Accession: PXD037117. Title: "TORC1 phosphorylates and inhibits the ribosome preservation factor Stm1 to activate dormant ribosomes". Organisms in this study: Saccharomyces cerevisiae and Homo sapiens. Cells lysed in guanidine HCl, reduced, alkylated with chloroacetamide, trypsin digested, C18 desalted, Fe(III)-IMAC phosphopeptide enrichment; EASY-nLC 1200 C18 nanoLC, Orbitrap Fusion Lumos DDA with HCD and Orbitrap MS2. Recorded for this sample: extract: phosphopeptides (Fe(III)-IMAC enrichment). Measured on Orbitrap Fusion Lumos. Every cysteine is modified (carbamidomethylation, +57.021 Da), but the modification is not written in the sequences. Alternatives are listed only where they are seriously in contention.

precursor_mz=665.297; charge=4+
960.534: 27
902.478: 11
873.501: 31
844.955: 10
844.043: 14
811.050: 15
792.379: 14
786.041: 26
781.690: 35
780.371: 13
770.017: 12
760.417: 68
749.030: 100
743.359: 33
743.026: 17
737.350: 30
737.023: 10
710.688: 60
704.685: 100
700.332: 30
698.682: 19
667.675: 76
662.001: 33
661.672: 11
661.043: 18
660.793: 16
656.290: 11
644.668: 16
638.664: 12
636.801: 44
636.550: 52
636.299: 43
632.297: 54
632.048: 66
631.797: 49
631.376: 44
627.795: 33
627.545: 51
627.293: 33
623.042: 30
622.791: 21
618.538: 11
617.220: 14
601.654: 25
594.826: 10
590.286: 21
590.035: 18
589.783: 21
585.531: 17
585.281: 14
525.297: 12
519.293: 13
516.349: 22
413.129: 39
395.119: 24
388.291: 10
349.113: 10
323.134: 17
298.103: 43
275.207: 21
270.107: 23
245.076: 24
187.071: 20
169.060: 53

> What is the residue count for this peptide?
Residue count: 22.

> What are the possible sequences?
EGEDES[Phospho]ENDEKKDLSIEDQIKK
Confidence: 0.95

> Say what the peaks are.
275.21 -> y2 +KK, 388.29 -> y3 +I, 516.35 -> y4 +Q, 631.38 -> y5 +D, 760.42 -> y6 +E, 873.50 -> y7 +I, 960.53 -> y8 +S, 594.83 -> y10++ +DL, 525.30 -> y13+++ +EKK, 844.96 -> y14++ +D, 601.65 -> y15+++ +N, 644.67 -> y16+++ +E, 700.33 -> y17+++ +S[Phospho], 781.69 -> y19+++ +DE, 187.07 -> b2 +EG, 169.06 -> b2-H2O, 298.10 -> b3-H2O, 413.13 -> b4-H2O, 660.79 -> prec-H2O++++, 661.04 -> prec-NH3++++

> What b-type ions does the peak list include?
b2.

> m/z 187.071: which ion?
Assignment for m/z 187.071: b2, i.e. the first 2 residues (EG), charge 1+.

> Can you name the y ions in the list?
y2, y3, y4, y5, y6, y7, y8, y10, y13, y14, y15, y16, y17 and y19.